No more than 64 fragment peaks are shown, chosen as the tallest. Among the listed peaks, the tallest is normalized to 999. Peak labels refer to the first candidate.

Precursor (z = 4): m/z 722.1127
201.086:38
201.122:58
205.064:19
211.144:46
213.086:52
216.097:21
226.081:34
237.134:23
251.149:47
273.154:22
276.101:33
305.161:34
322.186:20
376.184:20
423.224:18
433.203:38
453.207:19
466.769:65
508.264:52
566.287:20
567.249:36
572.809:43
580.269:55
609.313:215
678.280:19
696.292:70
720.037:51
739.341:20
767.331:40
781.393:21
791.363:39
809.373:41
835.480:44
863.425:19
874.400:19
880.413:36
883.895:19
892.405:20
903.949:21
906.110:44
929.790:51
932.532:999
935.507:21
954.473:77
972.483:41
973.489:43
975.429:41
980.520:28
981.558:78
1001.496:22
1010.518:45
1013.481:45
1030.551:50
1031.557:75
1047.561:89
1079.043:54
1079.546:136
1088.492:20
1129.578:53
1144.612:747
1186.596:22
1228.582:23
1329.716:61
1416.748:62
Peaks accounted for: 322.186: y2, 508.264: y3, 609.313: y4, 305.161: y4++, 835.480: y6, 932.532: y7, 466.769: y7++, 1047.561: y8, 1144.612: y9, 572.809: y9++, 1329.716: y11, 1416.748: y12, 1010.518: y17++, 1079.043: y18++, 201.086: internal AE, 211.144: internal PI, 213.086: internal PD, 216.097: internal NT, 237.134: internal VH, 251.149: internal HL, 273.154: internal SGK, 423.224: internal PDPI, 453.207: internal TDVH, 1079.546: y18++ isotope
Suggested sequence: VAENTDVHLTC(cam)QTSGKPDPIITWFR, fairly confident
Modified residues: carbamidomethylation on C11; Calculated monoisotopic mass: 2884.4178 Da; Error: +1.4 ppm; Bond coverage: 11 of 24; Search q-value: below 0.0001; From protein: NRCAM (MEDL_4160, A0A8S3Q1P9); Protein positions: 443-467; Order taken from the database: V1-V7, L9-T13, G15-K16, F24-R25

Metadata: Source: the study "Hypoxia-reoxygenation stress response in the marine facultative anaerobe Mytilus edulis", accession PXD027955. Species: Mytilus edulis. Sample details: material: digestive gland mitochondria; extract: phosphoprotein enrichment; treatment: normoxic control. The proteins were cleaved with trypsin. Measurements were performed with Q Exactive as the instrument.